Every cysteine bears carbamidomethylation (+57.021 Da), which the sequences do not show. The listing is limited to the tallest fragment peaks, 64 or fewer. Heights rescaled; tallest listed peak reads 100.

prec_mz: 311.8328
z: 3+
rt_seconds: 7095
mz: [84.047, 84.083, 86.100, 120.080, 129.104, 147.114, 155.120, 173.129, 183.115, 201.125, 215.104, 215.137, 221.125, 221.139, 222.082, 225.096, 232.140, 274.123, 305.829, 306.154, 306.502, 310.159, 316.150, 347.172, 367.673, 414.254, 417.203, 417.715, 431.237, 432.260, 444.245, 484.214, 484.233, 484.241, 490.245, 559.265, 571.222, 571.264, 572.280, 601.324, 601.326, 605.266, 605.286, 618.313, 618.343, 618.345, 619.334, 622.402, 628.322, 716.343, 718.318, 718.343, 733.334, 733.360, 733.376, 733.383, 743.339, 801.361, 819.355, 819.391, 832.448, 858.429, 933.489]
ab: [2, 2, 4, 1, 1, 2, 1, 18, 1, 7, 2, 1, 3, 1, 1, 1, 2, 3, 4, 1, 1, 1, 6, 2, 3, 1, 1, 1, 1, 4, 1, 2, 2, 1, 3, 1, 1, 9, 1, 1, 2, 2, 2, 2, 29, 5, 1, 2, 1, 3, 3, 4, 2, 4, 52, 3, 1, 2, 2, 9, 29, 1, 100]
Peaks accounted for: 147.114: y1; 432.260: y3; 618.343: y4; 733.360: y5; 832.448: y6; 201.125: b2; 316.150: b3; 129.104: y1-H2O; 414.254: y3-H2O; 601.324: y4-NH3; 716.343: y5-NH3; 183.115: b2-H2O; 484.214: b4-H2O; 173.129: a2; 305.829: precursor-H2O+++; 306.154: precursor-NH3+++; 933.489: precursor; 84.047: imm E-H2O; 84.083: imm K-NH3
Possible sequences:
  TVDWREK (prob. 99%)
Elemental formula: C41H64N12O13
Share of listed intensity explained: 59%
Bond coverage: 5 of 6
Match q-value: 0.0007
Measured neutral mass: 932.477 Da
Residues the ladder does not order: R5-E6

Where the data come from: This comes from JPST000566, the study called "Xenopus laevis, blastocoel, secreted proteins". Taxonomy: Xenopus laevis. The protease used was trypsin.